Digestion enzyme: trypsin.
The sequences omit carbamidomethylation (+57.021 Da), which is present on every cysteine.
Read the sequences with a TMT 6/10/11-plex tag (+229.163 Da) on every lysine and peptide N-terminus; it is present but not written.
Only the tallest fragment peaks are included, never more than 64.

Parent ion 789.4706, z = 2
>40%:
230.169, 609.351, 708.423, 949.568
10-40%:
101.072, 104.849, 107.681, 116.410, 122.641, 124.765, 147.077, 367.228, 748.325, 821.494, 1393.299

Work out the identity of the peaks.
147.077,y1
367.228,b1
609.351,b3
708.423,b4
821.494,b5
949.568,b6
101.072,Imm-Q
230.169,whole tag

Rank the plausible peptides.
HLEVLQQQLLQ
Match confidence: fairly high, 90%